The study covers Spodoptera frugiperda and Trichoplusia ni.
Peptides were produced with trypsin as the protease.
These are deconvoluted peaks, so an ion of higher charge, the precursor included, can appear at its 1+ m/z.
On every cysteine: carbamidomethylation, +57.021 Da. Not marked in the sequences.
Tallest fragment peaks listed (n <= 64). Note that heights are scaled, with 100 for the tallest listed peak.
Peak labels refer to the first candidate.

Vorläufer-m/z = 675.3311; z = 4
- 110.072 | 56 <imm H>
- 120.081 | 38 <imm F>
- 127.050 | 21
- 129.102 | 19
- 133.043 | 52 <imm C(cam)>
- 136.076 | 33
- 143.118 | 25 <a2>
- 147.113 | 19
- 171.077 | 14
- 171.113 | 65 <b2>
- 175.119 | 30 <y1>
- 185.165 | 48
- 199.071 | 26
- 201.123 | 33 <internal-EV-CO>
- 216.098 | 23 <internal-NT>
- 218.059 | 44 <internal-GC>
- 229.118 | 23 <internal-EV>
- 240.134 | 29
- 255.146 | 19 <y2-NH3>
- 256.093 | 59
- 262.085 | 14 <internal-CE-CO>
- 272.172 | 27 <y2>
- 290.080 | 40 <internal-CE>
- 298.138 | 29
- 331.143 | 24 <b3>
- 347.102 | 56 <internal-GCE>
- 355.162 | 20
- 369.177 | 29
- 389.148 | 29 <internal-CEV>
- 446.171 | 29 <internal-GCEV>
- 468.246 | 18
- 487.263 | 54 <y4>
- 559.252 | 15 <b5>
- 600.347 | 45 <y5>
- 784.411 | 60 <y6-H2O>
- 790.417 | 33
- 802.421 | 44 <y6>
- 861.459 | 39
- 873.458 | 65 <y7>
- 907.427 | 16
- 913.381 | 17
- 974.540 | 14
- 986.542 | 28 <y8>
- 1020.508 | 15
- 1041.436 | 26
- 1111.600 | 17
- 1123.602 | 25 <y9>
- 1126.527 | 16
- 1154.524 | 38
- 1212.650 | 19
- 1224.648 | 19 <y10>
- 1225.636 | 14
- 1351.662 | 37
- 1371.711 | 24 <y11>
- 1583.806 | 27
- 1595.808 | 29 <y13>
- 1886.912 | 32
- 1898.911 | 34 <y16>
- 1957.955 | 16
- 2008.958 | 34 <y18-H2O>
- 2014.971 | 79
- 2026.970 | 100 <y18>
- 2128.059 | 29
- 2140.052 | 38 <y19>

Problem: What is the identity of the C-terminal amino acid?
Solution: That is arginine (R).

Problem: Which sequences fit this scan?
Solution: IGCEVIGASTDSHFTHLAW[+15.9949]INTPR
Reliability: 0.90

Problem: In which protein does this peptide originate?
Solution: thioredoxin-dependent peroxiredoxin (SFRICE_011143, A0A2H1VCM4, Spodoptera frugiperda), residues 223 to 246 (shared; other genes: 1).